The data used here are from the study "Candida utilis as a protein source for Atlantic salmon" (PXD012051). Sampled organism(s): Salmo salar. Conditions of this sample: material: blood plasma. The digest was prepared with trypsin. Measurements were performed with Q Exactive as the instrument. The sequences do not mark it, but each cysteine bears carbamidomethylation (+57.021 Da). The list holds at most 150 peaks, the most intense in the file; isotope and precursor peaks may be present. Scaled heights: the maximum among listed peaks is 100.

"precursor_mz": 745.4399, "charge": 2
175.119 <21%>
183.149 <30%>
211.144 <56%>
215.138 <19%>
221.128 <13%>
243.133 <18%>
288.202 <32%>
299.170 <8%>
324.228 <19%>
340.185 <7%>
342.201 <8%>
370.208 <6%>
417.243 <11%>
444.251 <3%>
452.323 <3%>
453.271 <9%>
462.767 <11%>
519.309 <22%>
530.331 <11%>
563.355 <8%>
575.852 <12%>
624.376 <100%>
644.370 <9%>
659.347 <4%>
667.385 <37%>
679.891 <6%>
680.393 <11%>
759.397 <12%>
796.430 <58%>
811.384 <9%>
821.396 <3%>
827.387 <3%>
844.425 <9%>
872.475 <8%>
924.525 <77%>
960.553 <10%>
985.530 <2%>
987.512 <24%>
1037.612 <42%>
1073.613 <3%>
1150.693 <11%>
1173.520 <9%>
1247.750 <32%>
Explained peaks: y1 175.119 | y2 288.202 | y3 417.243 | y4 530.331 | y5 667.385 | y6 796.430 | y7 924.525 | y7++ 462.767 | y8 1037.612 | y8++ 519.309 | y9 1150.693 | y9++ 575.852 | y10 1247.750 | y10++ 624.376 | b2 243.133 | b3 340.185 | b4 453.271 | b8 960.553 | y11-H2O++ 679.891 | y11-NH3++ 680.393 | a2 215.138 | int(PL-CO) 183.149 | int(PL) 211.144 | int(PLI) 324.228 | int(PLIK) 452.323
What it could be:
1) LEPLIKEHIELR, 99%
Chemical formula: C68H116N18O19
Theoretical neutral mass: 1488.8664 Da
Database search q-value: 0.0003
Residues the ladder does not order: L1-E2